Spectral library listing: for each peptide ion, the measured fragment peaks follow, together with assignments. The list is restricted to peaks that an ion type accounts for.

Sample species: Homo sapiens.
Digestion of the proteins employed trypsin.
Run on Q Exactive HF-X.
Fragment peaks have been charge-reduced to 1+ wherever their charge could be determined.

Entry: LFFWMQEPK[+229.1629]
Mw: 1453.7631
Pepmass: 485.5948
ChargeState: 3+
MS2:
	101.071 : 12 [imm(Q)]
	102.055 : 15 [imm(E)]
	104.053 : 10 [imm(M)]
	120.081 : 45 [imm(F)]
	159.092 : 21 [imm(W)]
	230.114 : 2 [internal-QE-CO]
	230.171 : 27 [tag ion]
	233.166 : 28 [a2]
	237.169 : 25 [y2^2+]
	240.098 : 3 [internal-QE-H2O]
	258.109 : 6 [internal-QE]
	260.107 : 5 [internal-MQ]
	261.161 : 32 [b2]
	267.150 : 4 [internal-FF-CO]
	290.133 : 4 [internal-WM-CO]
	295.145 : 4 [internal-FF]
	306.161 : 13 [internal-FW-CO]
	318.128 : 5 [internal-WM]
	334.156 : 18 [internal-FW]
	376.277 : 53 [y1]
	408.229 : 8 [b3]
	465.197 : 2 [internal-FWM]
	473.330 : 100 [y2]
	481.224 : 3 [internal-FFW]
	584.362 : 7 [y3-H2O]
	594.310 : 3 [b4]
	602.373 : 4 [y3]
//
Match probability: 99%

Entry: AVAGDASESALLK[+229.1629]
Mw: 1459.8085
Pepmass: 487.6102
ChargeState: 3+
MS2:
	102.055 : 8 [imm(E)]
	143.118 : 52 [a2]
	159.077 : 5 [internal-AS]
	171.113 : 24 [b2]
	199.072 : 5 [internal-SE-H2O]
	217.083 : 4 [internal-SE]
	230.171 : 46 [tag ion]
	244.094 : 17 [internal-AGD]
	315.131 : 7 [internal-AGDA]
	376.277 : 100 [y1]
	489.361 : 70 [y2]
	602.446 : 18 [y3]
	673.483 : 5 [y4]
	760.516 : 7 [y5]
//
Match probability: 99%